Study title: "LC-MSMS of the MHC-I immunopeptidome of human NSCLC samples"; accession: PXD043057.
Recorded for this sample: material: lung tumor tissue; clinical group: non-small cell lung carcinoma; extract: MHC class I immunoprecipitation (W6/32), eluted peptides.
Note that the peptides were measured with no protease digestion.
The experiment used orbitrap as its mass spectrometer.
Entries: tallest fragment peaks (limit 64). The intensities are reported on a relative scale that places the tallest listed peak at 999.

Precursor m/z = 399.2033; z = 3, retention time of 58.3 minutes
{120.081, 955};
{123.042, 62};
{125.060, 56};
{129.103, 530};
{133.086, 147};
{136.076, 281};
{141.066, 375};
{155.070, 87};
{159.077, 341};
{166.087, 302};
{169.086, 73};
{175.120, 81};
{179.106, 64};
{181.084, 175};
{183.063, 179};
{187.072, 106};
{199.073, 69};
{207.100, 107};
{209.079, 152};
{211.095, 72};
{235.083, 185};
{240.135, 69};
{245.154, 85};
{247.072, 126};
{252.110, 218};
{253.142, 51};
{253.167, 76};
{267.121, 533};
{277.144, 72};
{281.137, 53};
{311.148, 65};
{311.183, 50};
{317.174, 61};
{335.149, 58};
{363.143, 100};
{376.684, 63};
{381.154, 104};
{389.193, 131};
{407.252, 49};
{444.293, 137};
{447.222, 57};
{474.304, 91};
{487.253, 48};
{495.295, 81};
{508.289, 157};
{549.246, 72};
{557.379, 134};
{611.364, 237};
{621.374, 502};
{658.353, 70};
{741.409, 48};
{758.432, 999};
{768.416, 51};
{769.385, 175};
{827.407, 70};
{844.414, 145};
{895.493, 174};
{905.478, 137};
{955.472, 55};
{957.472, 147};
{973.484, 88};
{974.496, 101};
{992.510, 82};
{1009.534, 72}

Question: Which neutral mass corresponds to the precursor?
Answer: 1194.588 Da, obtained as 3 × (m/z − 1.00728).

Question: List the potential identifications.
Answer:
  GENHHLRVSF, probability 0.99

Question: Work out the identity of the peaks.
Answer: immonium F = 120.081; a2 = 159.077; y1 = 166.087; b2 = 187.072; internal ENH-H2O = 363.143; internal ENH = 381.154; internal HLR = 407.252; y4 = 508.289; y5 = 621.374; y6-NH3 = 741.409; y6 = 758.432; b7 = 844.414; y7 = 895.493; y8-NH3 = 992.510; y8 = 1009.534